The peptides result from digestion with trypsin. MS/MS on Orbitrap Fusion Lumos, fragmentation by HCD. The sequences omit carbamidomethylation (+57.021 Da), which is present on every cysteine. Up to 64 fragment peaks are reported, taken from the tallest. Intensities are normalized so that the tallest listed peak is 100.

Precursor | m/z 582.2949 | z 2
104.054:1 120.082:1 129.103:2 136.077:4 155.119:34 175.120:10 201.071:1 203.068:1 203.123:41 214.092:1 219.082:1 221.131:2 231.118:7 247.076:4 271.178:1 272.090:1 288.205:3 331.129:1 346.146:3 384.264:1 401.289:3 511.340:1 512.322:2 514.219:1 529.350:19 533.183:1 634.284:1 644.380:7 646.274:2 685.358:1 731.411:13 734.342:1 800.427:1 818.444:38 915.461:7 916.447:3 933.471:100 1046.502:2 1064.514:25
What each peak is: imm M (104.054); y1 (175.120); int DS (203.068); a2 (203.123); int MD-CO (219.082); b2 (231.118); int MD (247.076); y2-NH3 (271.178); y2 (288.205); int SDQ (331.129); b3 (346.146); y3-NH3 (384.264); y3 (401.289); y4-H2O (511.340); y4-NH3 (512.322); y4 (529.350); y5 (644.380); y6 (731.411); y7-H2O (800.427); y7 (818.444); y8-H2O (915.461); y8-NH3 (916.447); y8 (933.471); y9-H2O (1046.502); y9 (1064.514)
Assignment: VMDSSDQLIR (prob. 99%)
Calculated mass: 1162.5652 Da | Mass error: +8.6 ppm | Matched intensity: 85% | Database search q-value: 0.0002 | Observed mass: 1162.575 Da | Order not shown by the fragments: none